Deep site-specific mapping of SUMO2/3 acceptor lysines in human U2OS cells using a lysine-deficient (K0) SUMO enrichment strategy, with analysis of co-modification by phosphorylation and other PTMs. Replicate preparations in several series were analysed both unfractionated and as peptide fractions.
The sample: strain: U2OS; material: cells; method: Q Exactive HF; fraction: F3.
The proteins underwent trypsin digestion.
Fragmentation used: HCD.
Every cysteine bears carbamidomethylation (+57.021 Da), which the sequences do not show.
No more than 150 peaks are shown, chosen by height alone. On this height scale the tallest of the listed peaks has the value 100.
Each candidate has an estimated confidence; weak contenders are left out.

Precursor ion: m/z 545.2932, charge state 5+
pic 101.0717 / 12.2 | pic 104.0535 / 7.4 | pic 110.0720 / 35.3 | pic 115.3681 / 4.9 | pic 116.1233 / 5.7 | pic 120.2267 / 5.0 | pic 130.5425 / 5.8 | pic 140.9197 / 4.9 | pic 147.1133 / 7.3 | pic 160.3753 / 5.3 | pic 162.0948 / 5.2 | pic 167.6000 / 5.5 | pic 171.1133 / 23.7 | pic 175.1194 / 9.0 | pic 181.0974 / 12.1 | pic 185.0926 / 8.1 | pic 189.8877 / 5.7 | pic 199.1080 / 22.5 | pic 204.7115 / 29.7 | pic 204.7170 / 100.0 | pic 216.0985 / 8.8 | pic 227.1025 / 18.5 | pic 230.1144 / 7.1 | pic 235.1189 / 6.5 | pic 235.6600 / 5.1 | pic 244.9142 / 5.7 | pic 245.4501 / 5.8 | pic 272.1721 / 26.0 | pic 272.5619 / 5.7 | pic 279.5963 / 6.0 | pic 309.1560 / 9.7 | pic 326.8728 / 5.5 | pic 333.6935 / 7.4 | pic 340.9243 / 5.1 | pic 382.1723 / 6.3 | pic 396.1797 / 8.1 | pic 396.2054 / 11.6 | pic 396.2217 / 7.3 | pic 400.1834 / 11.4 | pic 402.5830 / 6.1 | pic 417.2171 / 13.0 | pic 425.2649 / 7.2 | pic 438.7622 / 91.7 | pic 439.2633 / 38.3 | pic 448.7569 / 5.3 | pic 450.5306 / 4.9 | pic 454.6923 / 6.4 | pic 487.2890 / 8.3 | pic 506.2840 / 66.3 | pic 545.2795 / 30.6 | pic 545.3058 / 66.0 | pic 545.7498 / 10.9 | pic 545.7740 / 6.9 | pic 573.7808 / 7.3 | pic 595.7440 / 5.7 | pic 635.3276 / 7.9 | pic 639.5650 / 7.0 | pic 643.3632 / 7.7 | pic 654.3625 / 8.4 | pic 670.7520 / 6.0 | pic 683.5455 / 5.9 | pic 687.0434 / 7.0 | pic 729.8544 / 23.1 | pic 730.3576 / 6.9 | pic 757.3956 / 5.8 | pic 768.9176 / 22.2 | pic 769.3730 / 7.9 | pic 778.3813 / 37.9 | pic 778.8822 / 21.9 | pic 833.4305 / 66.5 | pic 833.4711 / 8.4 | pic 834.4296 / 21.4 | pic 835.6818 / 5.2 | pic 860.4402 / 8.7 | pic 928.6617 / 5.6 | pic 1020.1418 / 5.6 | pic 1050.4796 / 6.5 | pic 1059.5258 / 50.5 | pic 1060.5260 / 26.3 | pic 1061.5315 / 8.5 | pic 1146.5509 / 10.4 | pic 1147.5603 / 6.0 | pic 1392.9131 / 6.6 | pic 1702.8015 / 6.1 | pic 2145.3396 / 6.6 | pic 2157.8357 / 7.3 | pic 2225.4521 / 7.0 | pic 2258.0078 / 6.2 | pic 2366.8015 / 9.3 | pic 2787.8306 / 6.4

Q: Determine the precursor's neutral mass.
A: First m/z − 1.00728, then × 5: 2721.430 Da.

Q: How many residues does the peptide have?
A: The peptide has 25 residues.

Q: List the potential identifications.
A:
1. RRPGAQPLPPPPPSQSPEPTEPHPR: near certain

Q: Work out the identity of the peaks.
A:
immonium Q: 101.0717
immonium H: 110.0720
internal PT-CO: 171.1133
y1: 175.1194
internal PT-H2O: 181.0974
internal PS: 185.0926
internal PT: 199.1080
internal SQ: 216.0985
internal PE: 227.1025
internal PH: 235.1189
y2: 272.1721
b6^2: 333.6935
internal PSQS: 400.1834
y7^2: 417.2171
b8^2: 438.7622
b8^2 M+1: 439.2633
b9^2: 487.2890
y4: 506.2840
y10^2: 573.7808
y5: 635.3276
y13^2: 729.8544
y13^2 M+1: 730.3576
y14-H2O^2: 769.3730
y14^2: 778.3813
y14^2 M+1: 778.8822
y7: 833.4305
y7 M+1: 834.4296
y9: 1059.5258
y9 M+1: 1060.5260
y9 M+2: 1061.5315
y10: 1146.5509
y10 M+1: 1147.5603

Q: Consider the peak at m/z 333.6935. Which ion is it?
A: Ion b6^2 is the peak at m/z 333.6935: the first 6 residues (RRPGAQ), charge 2+.

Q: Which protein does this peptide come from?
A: Methyl-CpG-binding domain protein 1 (MBD1, Q9UIS9), residues 282 to 306.

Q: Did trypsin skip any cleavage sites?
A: 1; cleavage was missed after R1.